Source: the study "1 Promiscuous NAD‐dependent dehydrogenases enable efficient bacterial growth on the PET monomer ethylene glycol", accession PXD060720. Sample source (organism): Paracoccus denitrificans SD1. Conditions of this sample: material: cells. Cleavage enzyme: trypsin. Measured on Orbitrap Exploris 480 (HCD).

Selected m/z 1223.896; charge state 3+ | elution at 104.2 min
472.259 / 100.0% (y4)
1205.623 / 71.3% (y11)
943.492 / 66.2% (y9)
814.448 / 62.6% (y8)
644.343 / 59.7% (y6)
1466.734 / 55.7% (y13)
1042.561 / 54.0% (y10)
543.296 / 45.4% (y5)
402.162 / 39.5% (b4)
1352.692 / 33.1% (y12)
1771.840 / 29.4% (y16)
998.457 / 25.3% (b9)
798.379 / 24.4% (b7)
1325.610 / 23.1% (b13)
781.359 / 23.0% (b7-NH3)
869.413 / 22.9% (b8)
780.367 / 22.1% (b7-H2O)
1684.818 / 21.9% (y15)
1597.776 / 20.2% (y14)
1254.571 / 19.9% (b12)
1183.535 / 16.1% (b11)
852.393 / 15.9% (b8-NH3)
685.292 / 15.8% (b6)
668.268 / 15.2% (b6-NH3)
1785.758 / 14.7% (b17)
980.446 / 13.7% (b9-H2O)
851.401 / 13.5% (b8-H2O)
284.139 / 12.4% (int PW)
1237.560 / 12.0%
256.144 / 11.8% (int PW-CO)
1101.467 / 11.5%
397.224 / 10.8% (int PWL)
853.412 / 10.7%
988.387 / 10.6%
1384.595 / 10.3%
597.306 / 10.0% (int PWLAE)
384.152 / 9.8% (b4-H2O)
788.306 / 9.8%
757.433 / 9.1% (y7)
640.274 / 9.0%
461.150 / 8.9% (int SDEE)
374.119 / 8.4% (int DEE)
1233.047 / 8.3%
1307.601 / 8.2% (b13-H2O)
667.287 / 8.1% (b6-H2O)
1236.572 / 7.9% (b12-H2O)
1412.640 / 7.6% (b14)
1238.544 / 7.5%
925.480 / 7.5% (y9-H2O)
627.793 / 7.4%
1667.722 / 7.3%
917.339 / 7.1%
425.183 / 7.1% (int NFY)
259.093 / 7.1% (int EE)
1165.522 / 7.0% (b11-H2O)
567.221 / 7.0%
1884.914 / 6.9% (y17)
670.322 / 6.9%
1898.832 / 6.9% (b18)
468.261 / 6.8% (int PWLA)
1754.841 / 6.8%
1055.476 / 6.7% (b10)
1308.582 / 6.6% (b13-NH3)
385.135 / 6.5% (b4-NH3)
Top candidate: QDGTPWLAEGQAASDEELSSMNFYVEGITAPMPK 99%
Intensity explained: 89%
Species: Paracoccus denitrificans